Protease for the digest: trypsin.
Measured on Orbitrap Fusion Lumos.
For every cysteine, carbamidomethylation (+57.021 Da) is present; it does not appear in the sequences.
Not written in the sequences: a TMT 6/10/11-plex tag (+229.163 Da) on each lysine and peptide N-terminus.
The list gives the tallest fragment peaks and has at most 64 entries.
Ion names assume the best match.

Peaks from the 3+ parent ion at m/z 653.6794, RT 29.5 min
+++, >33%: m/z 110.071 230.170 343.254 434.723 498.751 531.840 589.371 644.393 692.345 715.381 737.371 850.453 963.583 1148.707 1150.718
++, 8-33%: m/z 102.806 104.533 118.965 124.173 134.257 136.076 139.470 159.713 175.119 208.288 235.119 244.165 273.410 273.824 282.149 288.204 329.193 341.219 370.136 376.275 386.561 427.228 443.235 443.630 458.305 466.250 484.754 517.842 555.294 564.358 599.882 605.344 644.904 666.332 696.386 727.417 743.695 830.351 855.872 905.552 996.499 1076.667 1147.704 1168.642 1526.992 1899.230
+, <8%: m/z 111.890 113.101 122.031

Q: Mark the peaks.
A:
m/z 110.071: H immonium
m/z 175.119: y1
m/z 230.170: whole tag
m/z 329.193: y3
m/z 343.254: b1
m/z 434.723: b6(2+)
m/z 466.250: y4
m/z 498.751: b7(2+)
m/z 555.294: b8(2+)
m/z 666.332: y6
m/z 696.386: b4
m/z 737.371: y7
m/z 850.453: y8
m/z 996.499: b7

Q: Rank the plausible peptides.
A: LHSEGDQLLAAEHPGR
Chance of being right: 0.99

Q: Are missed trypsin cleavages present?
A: Zero.

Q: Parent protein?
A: Periplakin (PPL, A0ABI7WEE3), residues 288 to 303.